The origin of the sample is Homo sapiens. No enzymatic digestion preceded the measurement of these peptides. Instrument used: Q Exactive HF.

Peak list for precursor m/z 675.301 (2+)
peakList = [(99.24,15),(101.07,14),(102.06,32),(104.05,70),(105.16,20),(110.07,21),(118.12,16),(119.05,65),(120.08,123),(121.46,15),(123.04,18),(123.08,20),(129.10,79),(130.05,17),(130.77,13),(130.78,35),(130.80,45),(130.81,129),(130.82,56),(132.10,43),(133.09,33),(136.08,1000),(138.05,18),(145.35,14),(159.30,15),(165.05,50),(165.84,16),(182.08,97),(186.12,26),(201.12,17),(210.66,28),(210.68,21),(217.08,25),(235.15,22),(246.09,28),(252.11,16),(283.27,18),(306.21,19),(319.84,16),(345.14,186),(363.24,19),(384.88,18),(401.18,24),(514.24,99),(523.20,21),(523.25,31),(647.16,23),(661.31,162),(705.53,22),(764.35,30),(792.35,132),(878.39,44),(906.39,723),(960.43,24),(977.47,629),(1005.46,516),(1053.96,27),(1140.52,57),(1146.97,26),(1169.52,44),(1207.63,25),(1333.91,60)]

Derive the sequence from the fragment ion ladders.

Neutral precursor mass: 1348.587 Da, from m/z 675.301 at charge 2+.

The b-ion series, read from the N-terminus, with a start of 1.007 (one proton):
b? 514.24: +513.23 = a gap that this step does not resolve
b? 661.31: +147.07 = F
b? 792.35: +131.04 = M
b? 906.39: +114.04 = N
b? 1005.46: +99.07 = V
Last b ion to whole peptide (MH+, less water): 326.12 = maybe Y + Y

From these steps alone: (513.23 Da)FMNV(326.12 Da).

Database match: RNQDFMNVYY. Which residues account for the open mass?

The gap of 513.23 is RNQD, calculated 513.230.
The gap of 326.12 is YY, calculated 326.127.
Whole peptide: calculated 1348.587 Da, measured 1348.587.

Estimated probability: 99%
Identified fragments: 101.07 immonium Q | 104.05 immonium M | 120.08 immonium F | 136.08 immonium Y | 182.08 y1+ | 246.09 int MN | 345.14 y2+ | 514.24 b4+ | 661.31 b5+ | 764.35 a6+ | 792.35 b6+ | 878.39 a7+ | 906.39 b7+ | 977.47 a8+ | 1005.46 b8+